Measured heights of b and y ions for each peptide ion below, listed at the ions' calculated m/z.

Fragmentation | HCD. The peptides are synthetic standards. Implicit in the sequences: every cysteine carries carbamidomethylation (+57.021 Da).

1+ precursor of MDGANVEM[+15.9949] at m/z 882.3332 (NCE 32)
166.053 772 y1
247.075 318 b2
295.096 711 y2
304.096 651 b3
375.133 439 b4
394.164 439 y3
489.176 999 b5
588.245 772 b6

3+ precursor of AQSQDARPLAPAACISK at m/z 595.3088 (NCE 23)
200.103 210 b2
287.135 20 b3
373.697 120 y7^2
484.251 20 b9^2
519.770 40 b10^2
578.297 10 y5
592.334 20 y11^2
627.853 100 y12^2
685.366 90 y13^2
746.387 90 y7
749.396 110 y14^2
792.912 999 y15^2
817.424 20 y8
1027.560 10 y10
1038.533 30 b10

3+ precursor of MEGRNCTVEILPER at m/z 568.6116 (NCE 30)
175.119 220 y1
201.111 90 y3^2
257.653 50 y4^2
261.090 160 b2
304.162 20 y2
374.647 50 b6^2
401.214 979 y3
425.171 140 b7^2
474.213 30 b4
474.705 70 b8^2
514.298 579 y4
539.226 180 b9^2
588.256 50 b5
595.768 20 b10^2
627.382 649 y5
722.372 589 y12^2
748.286 50 b6
756.425 999 y6
786.894 440 y13^2
849.334 200 b7
855.493 210 y7
948.403 120 b8
956.541 30 y8
1077.445 220 b9
1190.529 70 b10

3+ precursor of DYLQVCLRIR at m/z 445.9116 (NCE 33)
175.119 110 y1
279.098 120 b2
288.203 30 y2
359.213 50 y5^2
408.747 210 y6^2
472.777 529 y7^2
529.319 999 y8^2
610.850 30 y9^2
717.419 40 y5
816.487 30 y6

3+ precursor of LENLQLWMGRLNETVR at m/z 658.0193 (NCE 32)
175.119 120 y1
243.134 370 b2
357.177 270 b3
375.235 60 y3
470.261 50 b4
472.767 80 y8^2
538.287 150 y9^2
598.320 20 b5
618.321 30 y5
631.327 380 y10^2
687.869 519 y11^2
731.405 60 y6
751.898 639 y12^2
808.440 360 y13^2
865.462 999 y14^2
929.983 300 y15^2

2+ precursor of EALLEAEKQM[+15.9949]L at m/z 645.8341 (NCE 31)
132.102 80 y1
201.087 999 b2
279.137 90 y2
314.171 909 b3
407.196 160 y3
427.255 130 b4
535.291 410 y4
556.298 60 b5
580.287 60 b10^2
664.333 270 y5
735.371 649 y6
864.413 639 y7
977.497 390 y8
1012.531 80 b9
1090.581 120 y9

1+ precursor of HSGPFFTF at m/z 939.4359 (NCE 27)
166.086 110 y1
225.098 320 b2
526.241 320 b5
658.324 390 y5
673.309 999 b6
715.345 699 y6
774.357 729 b7
802.377 160 y7